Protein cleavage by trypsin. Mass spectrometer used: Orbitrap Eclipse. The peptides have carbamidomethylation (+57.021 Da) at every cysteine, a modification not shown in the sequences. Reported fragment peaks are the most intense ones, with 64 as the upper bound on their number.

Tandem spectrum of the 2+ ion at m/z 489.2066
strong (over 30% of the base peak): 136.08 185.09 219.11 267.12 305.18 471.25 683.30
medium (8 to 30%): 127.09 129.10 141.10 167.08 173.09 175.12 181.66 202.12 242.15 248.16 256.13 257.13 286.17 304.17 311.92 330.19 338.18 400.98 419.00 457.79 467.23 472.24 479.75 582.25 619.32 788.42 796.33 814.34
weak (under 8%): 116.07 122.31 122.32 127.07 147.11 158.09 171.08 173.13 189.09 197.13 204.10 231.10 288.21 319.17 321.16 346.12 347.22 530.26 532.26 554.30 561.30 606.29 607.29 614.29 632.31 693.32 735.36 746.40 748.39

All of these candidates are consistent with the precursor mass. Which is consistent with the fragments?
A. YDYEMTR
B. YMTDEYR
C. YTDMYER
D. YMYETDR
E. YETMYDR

Candidate B: YMTDEYR.

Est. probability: 99%
Fragment matches:
* 136.08 = Imm-Y
* 158.09 = y1-17
* 175.12 = y1
* 267.12 = a2
* 321.16 = y2-17
* 338.18 = y2
* 346.12 = internal TDE
* 467.23 = y3
* 582.25 = y4
* 683.30 = y5
* 796.33 = y6-18
* 814.34 = y6